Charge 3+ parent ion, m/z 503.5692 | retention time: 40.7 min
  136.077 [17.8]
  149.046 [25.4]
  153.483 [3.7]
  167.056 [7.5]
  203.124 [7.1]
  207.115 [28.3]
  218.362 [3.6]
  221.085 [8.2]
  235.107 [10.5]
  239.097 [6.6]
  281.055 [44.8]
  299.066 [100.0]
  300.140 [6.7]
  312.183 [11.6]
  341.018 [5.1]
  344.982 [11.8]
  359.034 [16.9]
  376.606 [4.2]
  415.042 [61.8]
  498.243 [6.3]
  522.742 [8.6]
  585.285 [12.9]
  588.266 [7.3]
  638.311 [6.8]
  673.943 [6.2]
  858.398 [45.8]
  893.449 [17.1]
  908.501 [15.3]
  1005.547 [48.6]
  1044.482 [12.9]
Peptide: AYVMSVSWSADHR
Posterior probability: 99%
Chemical formula: C66H97N19O20S
Error: -1.3 ppm
Intensity explained: 28%
Species: Drosophila melanogaster
Precursor neutral mass: 1507.686 Da
Stretches of unproven order: A1-Y2, S5-V6, S7-W8, A10-D11, H12-R13
Identified fragments: 312.183 is y2; 498.243 is y4; 585.285 is y5; 858.398 is y7; 1044.482 is y9; 522.742 is y9 2+; 588.266 is y10 2+; 235.107 is b2; 207.115 is a2; 136.077 is immonium Y

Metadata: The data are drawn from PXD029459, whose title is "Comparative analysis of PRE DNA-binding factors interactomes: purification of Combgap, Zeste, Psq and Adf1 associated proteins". The biological material was derived from Drosophila melanogaster. Experimental condition: strain: S2 cells; material: nuclear extract; extract: immunoprecipitation eluate. Peptides were produced with trypsin as the protease. Instrument = Orbitrap Fusion Lumos.